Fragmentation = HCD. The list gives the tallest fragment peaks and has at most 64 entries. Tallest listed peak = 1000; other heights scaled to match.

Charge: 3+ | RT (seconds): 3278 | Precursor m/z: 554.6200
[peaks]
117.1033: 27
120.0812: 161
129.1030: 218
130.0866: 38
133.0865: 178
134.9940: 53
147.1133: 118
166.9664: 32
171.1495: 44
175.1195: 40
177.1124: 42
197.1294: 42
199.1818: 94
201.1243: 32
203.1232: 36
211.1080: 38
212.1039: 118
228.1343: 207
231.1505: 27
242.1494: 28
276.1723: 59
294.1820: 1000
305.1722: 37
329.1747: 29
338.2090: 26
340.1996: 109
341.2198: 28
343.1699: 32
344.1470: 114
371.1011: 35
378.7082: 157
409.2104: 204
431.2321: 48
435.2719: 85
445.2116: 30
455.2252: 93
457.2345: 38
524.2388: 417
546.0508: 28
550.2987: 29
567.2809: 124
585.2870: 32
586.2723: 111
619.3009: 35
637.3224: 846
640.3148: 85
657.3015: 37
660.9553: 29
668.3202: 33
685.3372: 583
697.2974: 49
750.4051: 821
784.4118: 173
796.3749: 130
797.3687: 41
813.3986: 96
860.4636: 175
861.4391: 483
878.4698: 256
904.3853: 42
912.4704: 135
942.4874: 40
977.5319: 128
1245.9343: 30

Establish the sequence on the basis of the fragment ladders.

The 3+ precursor ion, m/z 554.6200, has neutral mass 1660.838 Da.

We read the y series from the C-terminus, starting from water plus a proton (19.018):
y1 147.1133: +128.0955 = K
y2 294.1820: +147.0687 = F
y3 409.2104: +115.0284 = D
y4 524.2388: +115.0284 = D
y5 637.3224: +113.0836 = L/I
y6 750.4051: +113.0827 = L/I
y7 878.4698: +128.0647 = Q
y8 977.5319: +99.0621 = V
Gap from the last y ion to MH+: 684.31 = a stretch that the mass alone does not identify

b ladder, starting at 1.007 for a proton, read from the N-terminus:
b2 212.1039: +211.0966 = a gap (could be N + P, in either order)
b3 340.1996: +128.0957 = K
b4 455.2252: +115.0256 = D
b5 586.2723: +131.0471 = M
b6 685.3372: +99.0649 = V
b7 784.4118: +99.0746 = V
b8 912.4704: +128.0586 = Q

Partial sequence: {211.0966}KDMVVQLLDDFK. Any L could be I.

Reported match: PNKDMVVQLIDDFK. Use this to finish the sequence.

PN weighs 211.096, for the gap of 211.0966.
Whole peptide: calculated 1660.849 Da, measured 1660.838.

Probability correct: 0.90
Peak labels:
120.0812  F immonium
129.1030  y1-H2O
130.0866  y1-NH3
147.1133  y1
212.1039  b2
228.1343  int. VQ
242.1494  int. QL
276.1723  y2-H2O
294.1820  y2
340.1996  b3
341.2198  int. VQL
343.1699  b6(2+)
344.1470  int. IDD
409.2104  y3
445.2116  int. DMVV
455.2252  b4
457.2345  int. LIDD
524.2388  y4
586.2723  b5
619.3009  y5-H2O
637.3224  y5
668.3202  b6-NH3
685.3372  b6
750.4051  y6
784.4118  b7
860.4636  y7-H2O
861.4391  y7-NH3
878.4698  y7
912.4704  b8
977.5319  y8